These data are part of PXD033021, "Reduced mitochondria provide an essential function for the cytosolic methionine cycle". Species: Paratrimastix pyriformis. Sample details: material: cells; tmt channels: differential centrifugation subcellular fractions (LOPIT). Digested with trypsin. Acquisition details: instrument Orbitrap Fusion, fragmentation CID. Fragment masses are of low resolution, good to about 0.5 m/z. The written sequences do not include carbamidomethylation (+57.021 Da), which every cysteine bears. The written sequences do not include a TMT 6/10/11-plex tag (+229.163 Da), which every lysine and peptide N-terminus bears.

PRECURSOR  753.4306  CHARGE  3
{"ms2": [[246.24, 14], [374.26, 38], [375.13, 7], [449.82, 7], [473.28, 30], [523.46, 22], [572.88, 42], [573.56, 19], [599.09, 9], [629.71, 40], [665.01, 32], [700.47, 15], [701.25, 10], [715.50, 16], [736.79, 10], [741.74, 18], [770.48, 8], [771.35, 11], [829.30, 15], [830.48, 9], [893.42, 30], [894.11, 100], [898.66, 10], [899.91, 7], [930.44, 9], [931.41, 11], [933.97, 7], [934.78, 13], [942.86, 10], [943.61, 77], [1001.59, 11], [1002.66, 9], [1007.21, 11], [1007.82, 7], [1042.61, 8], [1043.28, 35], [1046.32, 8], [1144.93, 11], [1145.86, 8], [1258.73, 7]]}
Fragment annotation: y2 = 246.24, y3 = 374.26, y3 isotope = 375.13, b8++ = 449.82, y4 = 473.28, b9++ = 523.46, b10++ = 572.88, b11++ = 629.71, b12++ = 665.01, y6 = 700.47, b13++ = 715.50, b6 = 770.48, b8 = 898.66, y8 = 930.44, b17-H2O++ = 933.97, y9 = 1001.59, y9 isotope = 1002.66, b18++ = 1007.21, b19++ = 1042.61
Peptide: VGAVVDGAFVLATENLVQAR (prob. 99%)
PTMs: only the fixed ones
Precursor error: +2.9 ppm
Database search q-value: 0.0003
Species: Paratrimastix pyriformis
Measured neutral mass: 2257.270 Da
Order not fixed by the main ion series: V1-D6, G7-A8, N15-L16